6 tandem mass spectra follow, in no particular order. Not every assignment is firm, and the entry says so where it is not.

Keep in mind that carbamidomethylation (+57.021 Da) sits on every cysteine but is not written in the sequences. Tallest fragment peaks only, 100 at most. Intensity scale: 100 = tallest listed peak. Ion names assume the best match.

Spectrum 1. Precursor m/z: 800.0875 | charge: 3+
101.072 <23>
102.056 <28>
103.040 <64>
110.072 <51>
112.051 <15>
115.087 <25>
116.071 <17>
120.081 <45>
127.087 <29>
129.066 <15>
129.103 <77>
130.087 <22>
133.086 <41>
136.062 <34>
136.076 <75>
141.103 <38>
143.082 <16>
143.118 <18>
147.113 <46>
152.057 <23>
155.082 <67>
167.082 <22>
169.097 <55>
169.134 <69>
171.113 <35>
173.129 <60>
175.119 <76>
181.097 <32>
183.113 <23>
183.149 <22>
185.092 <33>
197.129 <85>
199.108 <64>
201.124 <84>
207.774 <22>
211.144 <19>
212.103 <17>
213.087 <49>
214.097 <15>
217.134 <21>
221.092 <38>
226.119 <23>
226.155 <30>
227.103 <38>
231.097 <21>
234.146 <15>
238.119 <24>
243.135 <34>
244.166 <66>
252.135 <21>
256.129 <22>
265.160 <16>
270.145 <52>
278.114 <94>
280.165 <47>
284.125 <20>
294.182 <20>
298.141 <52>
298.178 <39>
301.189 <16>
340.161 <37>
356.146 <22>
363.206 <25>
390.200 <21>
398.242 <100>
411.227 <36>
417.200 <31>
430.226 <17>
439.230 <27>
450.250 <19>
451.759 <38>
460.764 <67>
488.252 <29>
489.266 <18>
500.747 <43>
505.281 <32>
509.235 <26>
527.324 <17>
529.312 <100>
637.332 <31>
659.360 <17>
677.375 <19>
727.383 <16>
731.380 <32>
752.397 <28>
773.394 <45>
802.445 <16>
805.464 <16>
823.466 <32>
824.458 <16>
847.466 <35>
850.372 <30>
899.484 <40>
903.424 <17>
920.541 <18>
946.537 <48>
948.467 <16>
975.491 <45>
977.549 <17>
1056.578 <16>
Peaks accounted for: Q immonium = 101.072, y1-H2O = 129.103, y1-NH3 = 130.087, y1 = 147.113, a2 = 169.134, b2 = 197.129, y2-H2O = 226.155, y2 = 244.166, y3 = 301.189, y4 = 398.242, y9-H3PO4++ = 451.759, y9++ = 500.747, y14-H3PO4++ = 677.375, y8-H3PO4 = 805.464, b9 = 847.466, b10 = 946.537, y11-H3PO4 = 1056.578
Top candidate: VPLPTPNGAVPVTPGPPVQT(+79.97)PGPK as its M+1 isotope (60%); VPLPTPNGAVPVT(+79.97)PGPPVQTPGPK as its M+1 isotope (30%)
Too few site-determining ions to place the modification firmly.
From protein: C2H2 finger domain-containing protein (NCU04673, Q1K6F1)

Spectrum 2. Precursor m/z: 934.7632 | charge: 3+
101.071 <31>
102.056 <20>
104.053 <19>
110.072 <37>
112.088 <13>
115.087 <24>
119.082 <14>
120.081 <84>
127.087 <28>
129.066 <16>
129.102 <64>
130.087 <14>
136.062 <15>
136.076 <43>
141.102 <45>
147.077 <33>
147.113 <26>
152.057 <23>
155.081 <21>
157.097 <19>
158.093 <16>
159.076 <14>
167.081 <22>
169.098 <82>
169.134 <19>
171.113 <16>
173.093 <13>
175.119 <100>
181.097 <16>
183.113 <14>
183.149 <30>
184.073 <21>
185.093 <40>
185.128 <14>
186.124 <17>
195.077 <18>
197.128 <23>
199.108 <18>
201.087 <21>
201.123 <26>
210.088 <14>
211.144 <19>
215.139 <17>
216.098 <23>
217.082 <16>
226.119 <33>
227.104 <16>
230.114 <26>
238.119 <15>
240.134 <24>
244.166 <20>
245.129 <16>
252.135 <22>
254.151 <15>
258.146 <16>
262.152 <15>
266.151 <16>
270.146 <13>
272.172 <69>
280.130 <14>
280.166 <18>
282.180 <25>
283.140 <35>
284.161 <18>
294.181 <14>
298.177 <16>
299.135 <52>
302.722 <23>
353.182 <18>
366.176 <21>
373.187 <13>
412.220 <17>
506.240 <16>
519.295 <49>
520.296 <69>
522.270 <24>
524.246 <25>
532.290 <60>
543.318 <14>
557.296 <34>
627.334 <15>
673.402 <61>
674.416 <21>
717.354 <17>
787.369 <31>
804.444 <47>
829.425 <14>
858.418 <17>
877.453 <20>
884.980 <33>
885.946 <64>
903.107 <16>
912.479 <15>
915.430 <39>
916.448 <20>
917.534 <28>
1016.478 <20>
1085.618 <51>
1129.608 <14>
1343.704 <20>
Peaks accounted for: Q immonium = 101.071, R-NH3 immonium = 112.088, F immonium = 120.081, a2 = 157.097, y1-NH3 = 158.093, b2-H2O = 167.081, y1 = 175.119, b2 = 185.093, y2 = 272.172, b3-H2O = 280.166, b3 = 298.177, b6 = 627.334, y8-H3PO4 = 787.369, y9-H3PO4 = 858.418, y10-H3PO4 = 915.430, y11-H3PO4 = 1016.478
Top candidate: SPITLDLTSDFNPANTTGAGS(+79.97)SSSQPR as its M+1 isotope (30%); SPITLDLTSDFNPANTTGAGSSS(+79.97)SQPR as its M+1 isotope (20%); SPITLDLTSDFNPANTTGAGSS(+79.97)SSQPR as its M+1 isotope (20%); SPITLDLTSDFNPANTTGAGSSSS(+79.97)QPR as its M+1 isotope (15%)
Too few site-determining ions to place the modification firmly.
From protein: Fe-S cluster assembly protein dre2 (dre2, Q871G3)

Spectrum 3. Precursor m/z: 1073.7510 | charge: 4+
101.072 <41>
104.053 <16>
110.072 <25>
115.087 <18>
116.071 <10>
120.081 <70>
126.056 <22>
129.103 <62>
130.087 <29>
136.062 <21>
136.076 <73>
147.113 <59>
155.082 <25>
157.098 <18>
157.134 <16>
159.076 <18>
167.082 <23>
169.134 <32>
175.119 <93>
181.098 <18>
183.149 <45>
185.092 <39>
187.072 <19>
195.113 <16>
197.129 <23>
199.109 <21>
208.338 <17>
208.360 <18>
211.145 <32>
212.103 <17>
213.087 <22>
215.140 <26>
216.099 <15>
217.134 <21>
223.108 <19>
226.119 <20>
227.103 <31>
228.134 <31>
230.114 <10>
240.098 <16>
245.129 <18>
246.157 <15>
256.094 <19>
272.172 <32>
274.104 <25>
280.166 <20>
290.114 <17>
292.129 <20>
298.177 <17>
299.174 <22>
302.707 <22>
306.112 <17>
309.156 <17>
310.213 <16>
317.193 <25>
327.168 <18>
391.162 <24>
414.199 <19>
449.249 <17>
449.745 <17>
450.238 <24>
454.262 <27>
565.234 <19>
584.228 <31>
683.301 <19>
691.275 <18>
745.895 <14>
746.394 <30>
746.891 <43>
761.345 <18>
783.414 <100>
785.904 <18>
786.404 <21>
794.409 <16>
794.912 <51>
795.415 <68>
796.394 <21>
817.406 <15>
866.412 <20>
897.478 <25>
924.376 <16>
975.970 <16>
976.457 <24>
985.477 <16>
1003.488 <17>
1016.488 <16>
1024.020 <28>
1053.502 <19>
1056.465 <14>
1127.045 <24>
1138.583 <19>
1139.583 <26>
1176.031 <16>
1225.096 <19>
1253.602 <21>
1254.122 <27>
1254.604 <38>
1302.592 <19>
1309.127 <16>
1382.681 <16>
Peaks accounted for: Q immonium = 101.072, H immonium = 110.072, F immonium = 120.081, Y immonium = 136.076, a2 = 159.076, y1 = 175.119, b2 = 187.072, b3-H2O = 256.094, y2 = 272.172, b3 = 274.104, int SPI-H2O = 280.166, int SPI = 298.177, int PTQ-H2O = 309.156, int PIV = 310.213, int PTQ = 327.168, int SPTQ = 414.199, b5 = 565.234, b7-H2O = 691.275, y7 = 783.414, y16-H3PO4++ = 817.406, y16++ = 866.412, y20-H3PO4++ = 1053.502, y21-H3PO4++ = 1127.045, y21++ = 1176.031, y23-H3PO4++ = 1225.096, y24-H3PO4++ = 1253.602, y24++ = 1302.592
Top candidate: ADSYQGSPTQSPIVQQGPVFTQNES(+79.97)SGSVGRHTPTQNAPR as its M+1 isotope (35%); ADSYQGSPTQSPIVQQGPVFTQNESS(+79.97)GSVGRHTPTQNAPR as its M+1 isotope (20%); ADSYQGSPTQSPIVQQGPVFTQNESSGSVGRHT(+79.97)PTQNAPR as its M+1 isotope (15%); ADSYQGSPTQSPIVQQGPVFTQNESSGS(+79.97)VGRHTPTQNAPR as its M+1 isotope (15%)
Too few site-determining ions to place the modification firmly.
From protein: Cell polarity protein (NCU00622, Q7SI30)

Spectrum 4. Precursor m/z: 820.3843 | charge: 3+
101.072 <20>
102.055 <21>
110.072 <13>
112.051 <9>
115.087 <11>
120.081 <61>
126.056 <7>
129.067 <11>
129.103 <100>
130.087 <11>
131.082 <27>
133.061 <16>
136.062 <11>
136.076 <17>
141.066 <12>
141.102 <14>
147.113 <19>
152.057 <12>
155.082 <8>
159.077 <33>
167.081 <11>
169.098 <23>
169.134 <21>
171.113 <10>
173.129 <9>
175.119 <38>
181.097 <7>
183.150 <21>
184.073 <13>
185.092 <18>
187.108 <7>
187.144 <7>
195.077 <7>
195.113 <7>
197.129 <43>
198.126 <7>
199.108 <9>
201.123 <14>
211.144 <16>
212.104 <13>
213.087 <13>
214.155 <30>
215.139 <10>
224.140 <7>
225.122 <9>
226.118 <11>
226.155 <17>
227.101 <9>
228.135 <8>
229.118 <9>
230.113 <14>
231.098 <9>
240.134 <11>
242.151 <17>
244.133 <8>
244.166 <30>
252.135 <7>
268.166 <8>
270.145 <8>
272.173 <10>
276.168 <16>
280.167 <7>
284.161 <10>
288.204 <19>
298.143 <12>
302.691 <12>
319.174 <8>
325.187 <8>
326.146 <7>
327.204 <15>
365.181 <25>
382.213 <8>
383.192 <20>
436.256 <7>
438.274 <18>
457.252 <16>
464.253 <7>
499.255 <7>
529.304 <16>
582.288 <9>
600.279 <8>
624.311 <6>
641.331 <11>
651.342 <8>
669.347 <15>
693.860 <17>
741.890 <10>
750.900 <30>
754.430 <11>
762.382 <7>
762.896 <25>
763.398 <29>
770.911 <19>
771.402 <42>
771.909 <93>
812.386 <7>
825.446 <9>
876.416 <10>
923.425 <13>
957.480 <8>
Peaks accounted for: a1 = 101.072, E immonium = 102.055, F immonium = 120.081, y1-H2O = 129.103, y1-NH3 = 130.087, y1 = 147.113, a2 = 214.155, b2-H2O = 224.140, b2-NH3 = 225.122, y2-H2O = 226.155, b2 = 242.151, y2 = 244.166, y3-H3PO4 = 327.204, b4-H2O = 382.213, b4-NH3 = 383.192, y5 = 624.311, y8-H3PO4 = 825.446, y8 = 923.425
Top candidate: QLGTVSTLQTEFDDPDSAKT(+79.97)PK as its M+1 isotope (90%)
Cleavages seen: 5 of 21
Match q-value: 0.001
From protein: Uncharacterized protein (NCU09032, Q7S2U3)

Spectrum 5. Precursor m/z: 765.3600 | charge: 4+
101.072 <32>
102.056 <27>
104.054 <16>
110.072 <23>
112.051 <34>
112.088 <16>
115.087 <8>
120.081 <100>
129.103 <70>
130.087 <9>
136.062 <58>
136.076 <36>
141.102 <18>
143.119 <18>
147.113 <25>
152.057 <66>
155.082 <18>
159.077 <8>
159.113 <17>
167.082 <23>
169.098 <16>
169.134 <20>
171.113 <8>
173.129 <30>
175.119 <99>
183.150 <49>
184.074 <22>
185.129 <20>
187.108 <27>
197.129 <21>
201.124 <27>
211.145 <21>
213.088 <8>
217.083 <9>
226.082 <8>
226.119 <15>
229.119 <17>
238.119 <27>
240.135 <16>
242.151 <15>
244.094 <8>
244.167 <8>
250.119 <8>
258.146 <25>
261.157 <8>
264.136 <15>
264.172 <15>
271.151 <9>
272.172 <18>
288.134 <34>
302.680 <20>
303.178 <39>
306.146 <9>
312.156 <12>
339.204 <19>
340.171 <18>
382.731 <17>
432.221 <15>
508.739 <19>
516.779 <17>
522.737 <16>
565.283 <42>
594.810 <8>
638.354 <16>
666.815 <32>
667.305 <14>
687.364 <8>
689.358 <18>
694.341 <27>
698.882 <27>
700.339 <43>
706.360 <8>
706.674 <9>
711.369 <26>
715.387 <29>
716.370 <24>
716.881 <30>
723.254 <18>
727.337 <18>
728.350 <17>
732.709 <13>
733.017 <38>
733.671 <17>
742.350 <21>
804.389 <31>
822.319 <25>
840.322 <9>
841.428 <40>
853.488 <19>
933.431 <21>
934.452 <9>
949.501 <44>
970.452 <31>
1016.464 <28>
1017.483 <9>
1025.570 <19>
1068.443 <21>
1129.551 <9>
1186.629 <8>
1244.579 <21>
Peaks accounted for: nothing assigned
Top candidate: unidentified

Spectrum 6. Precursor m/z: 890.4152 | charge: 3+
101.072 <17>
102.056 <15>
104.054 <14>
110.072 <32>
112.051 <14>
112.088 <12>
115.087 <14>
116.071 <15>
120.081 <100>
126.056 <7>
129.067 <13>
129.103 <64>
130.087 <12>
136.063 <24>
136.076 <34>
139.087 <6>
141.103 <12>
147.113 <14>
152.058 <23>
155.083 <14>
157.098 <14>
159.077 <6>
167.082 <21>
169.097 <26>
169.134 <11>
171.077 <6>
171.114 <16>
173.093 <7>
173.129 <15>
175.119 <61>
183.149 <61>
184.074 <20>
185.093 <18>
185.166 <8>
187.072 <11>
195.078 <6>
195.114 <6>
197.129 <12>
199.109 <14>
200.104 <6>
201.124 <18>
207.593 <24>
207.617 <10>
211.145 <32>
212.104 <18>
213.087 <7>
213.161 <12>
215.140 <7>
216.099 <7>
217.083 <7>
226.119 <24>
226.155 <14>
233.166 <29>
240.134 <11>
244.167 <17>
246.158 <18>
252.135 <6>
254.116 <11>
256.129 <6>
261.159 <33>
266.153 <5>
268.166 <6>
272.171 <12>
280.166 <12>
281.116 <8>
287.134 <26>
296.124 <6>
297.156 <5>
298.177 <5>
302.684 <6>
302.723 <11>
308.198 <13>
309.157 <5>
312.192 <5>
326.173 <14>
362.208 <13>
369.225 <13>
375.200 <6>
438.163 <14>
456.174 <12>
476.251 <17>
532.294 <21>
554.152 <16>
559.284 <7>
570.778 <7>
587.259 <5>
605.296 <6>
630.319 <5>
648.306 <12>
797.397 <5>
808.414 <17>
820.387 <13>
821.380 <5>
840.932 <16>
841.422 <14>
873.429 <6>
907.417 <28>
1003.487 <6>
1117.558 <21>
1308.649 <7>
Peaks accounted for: Q immonium = 101.072, E immonium = 102.056, F immonium = 120.081, y1-H2O = 129.103, y1-NH3 = 130.087, y1 = 147.113, a2 = 233.166, b2 = 261.159, int LPS-H2O = 280.166, int LPS = 298.177, int PLP = 308.198, int LTP = 312.192, int DPI = 326.173, b3 = 362.208, y3 = 375.200, y4 = 476.251, int PSS(+79.97)SD = 554.152, y10++ = 559.284, y5 = 605.296, y7 = 820.387, y15-NH3++ = 821.380, y16++ = 873.429, y8 = 907.417, y9-NH3 = 1003.487, y10 = 1117.558
Top candidate: FLTPLPSS(+79.97)SDPIDTPLSSQETNNK as its M+1 isotope (90%)
Cleavages seen: 10 of 23

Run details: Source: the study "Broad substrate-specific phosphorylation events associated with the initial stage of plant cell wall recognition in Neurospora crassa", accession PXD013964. Sample origin: Neurospora crassa. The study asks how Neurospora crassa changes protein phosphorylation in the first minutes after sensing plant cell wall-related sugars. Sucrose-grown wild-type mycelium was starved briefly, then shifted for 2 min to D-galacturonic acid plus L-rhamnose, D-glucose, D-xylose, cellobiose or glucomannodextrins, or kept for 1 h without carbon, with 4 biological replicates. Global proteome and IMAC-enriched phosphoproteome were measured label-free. Mycelia lysed, reduced, alkylated, trypsin digested, C18 desalted; 200 µg peptides enriched for phosphopeptides by Fe3+-NTA IMAC; label-free LC-MS/MS on Q Exactive (HF) for global and phospho-proteome. Enzyme used for proteolysis: trypsin.